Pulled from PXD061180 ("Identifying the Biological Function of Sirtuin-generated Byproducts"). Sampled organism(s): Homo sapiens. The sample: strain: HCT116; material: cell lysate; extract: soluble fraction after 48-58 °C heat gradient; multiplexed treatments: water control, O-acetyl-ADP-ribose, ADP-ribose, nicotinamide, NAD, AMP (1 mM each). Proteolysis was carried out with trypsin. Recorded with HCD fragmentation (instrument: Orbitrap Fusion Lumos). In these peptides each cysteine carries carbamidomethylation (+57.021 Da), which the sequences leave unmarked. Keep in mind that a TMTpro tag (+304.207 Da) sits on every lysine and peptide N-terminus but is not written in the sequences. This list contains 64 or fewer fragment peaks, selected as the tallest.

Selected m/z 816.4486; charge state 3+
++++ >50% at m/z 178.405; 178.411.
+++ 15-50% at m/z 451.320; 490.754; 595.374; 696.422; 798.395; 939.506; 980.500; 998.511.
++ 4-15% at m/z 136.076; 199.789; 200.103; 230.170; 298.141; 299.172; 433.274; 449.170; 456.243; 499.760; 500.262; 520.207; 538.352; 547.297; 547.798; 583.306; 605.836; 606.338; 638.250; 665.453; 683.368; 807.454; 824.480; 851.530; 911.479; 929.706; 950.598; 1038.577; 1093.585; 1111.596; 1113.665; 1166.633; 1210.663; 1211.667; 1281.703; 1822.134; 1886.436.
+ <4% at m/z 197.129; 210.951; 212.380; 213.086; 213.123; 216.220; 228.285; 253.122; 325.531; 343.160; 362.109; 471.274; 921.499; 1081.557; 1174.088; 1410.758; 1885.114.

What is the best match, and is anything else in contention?
QSYDISIVAQVDQTGSK
Certainty: almost certain

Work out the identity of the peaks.
136.08 imm. Y; 299.17 VAQ internal; 343.16 QVD internal; 433.27 b_1; 451.32 y_1; 538.35 y_2; 595.37 y_3; 683.37 b_3; 696.42 y_4; 798.40 b_4; 807.45 y_5-NH3; 824.48 y_5; 911.48 b_5; 921.50 y_6-H2O; 939.51 y_6; 980.50 b_6-H2O; 998.51 b_6; 1038.58 y_7; 1093.59 b_7-H2O; 1111.60 b_7; 1166.63 y_8; 1210.66 b_8; 1211.67 b_8 isotope; 1281.70 b_9

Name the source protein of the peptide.
Histone-arginine methyltransferase CARM1 (CARM1, Q86X55), residues 446 to 462.

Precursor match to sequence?
The deviation from the calculated m/z of 816.4473 is +1.6 ppm.

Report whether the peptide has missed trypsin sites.
No, none.

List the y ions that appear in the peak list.
y1, y2, y3, y4, y5, y6, y7 and y8.